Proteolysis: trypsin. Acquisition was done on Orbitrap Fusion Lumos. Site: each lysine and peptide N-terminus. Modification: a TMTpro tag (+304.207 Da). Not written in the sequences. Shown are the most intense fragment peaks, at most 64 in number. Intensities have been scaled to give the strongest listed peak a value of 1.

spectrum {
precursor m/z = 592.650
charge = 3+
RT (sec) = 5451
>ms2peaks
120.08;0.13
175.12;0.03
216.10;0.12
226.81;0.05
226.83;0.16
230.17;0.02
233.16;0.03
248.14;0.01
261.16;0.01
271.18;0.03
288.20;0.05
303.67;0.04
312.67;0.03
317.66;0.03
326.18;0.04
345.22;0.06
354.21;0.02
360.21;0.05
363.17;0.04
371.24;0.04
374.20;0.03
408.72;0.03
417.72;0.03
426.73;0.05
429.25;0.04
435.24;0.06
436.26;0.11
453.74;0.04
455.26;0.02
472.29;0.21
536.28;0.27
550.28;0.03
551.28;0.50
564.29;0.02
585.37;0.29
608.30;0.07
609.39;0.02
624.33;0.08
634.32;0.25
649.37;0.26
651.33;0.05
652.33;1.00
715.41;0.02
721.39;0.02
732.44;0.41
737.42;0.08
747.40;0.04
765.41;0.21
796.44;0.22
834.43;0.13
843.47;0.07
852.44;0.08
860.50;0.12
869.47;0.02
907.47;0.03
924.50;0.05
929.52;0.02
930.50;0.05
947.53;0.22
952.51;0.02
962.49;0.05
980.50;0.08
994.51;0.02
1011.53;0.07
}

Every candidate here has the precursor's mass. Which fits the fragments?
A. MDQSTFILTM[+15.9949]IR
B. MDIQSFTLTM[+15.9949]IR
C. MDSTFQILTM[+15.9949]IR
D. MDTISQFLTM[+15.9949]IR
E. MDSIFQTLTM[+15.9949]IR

It is D, MDTISQFLTM[+15.9949]IR. Matched b and y ions by option: 8 for A, 7 for B, 7 for C, 14 for D and 7 for E.

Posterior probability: 0.99
Annotation: y1 175.12; y2 288.20; y3 435.24; y4 536.28; y5 649.37; y6 796.44; y7 924.50; y8 1011.53; b1 436.26; b2 551.28; b3 652.33; b4 765.41; b5 852.44; b6 980.50; y2-NH3 271.18; y3-CH4SO 371.24; y4-CH4SO 472.29; y5-CH4SO 585.37; y6-CH4SO 732.44; y7-CH4SO 860.50; y7-NH3 907.47; y7-H2O++ 453.74; y8-CH4SO 947.53; y8-NH3 994.51; b3-H2O 634.32; b4-H2O 747.40; b5-H2O 834.43; b6-H2O 962.49; a3 624.33; a4 737.42; a6 952.51; int SQ 216.10; int FL-CO 233.16; int FL 261.16; int SQF 363.17; Imm-F 120.08